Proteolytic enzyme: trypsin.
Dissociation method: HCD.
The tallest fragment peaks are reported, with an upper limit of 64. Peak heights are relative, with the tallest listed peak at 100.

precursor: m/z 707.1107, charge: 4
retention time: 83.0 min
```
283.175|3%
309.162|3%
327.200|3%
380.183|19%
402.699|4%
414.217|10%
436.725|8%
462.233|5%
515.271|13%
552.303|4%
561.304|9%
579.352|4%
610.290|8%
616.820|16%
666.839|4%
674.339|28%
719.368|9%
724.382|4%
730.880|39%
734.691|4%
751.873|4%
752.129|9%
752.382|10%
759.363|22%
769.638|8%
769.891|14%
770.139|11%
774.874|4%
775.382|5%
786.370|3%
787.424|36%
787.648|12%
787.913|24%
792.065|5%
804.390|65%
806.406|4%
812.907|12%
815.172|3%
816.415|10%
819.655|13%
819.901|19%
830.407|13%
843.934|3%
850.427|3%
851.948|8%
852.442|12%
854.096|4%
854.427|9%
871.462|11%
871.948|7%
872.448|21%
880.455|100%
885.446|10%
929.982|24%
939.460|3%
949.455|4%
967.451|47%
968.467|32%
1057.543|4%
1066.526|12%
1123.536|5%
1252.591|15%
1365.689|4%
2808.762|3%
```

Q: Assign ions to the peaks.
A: y8++ = 552.303; y9++ = 616.820; y10++ = 674.339; y11++ = 730.880; y12++ = 787.424; y13++ = 851.948; y14++ = 880.455; y15++ = 929.982; b4 = 462.233; b5 = 561.304; b7 = 804.390; b7++ = 402.699; b8 = 967.451; b9 = 1066.526; b10 = 1123.536; b11 = 1252.591; b12 = 1365.689; y14-H2O++ = 871.462; y14-NH3++ = 871.948; b7-H2O = 786.370; b8-H2O = 949.455; a8 = 939.460; y13++ iso1 = 852.442

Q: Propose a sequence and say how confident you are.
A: KGEFVNEYVGELIDEEEC[Carbamidomethyl]RLRIK (0.99)

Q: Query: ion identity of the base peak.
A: The peak at m/z 880.455 is y14++: the last 14 residues (GELIDEEECRLRIK), charge 2+.